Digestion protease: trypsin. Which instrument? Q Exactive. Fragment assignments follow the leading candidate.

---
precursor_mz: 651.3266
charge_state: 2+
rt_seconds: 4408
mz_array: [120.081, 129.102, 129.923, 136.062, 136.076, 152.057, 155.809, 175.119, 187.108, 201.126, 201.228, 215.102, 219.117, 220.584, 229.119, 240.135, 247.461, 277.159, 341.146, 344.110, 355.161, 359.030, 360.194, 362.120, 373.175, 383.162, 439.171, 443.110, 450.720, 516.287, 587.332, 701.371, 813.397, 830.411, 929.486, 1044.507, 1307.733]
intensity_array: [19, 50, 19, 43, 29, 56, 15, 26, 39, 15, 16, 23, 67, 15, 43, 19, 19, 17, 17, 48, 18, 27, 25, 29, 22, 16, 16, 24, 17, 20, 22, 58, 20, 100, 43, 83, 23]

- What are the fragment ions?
  y7 = 830.411 | y9 = 1044.507 | y6 = 701.371 | y8 = 929.486 | y1 = 175.119 | b4 = 373.175 | y5 = 587.332 | y4 = 516.287 | y7-17 = 813.397 | b3-18 = 240.135 | b4-18 = 355.161

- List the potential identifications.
  GSIDVENANINR
Estimated confidence: very strong, 99%
Other candidates: none close

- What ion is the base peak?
  Peak at m/z 830.411, assigned y7: the last 7 residues (ENANINR), charge 1+.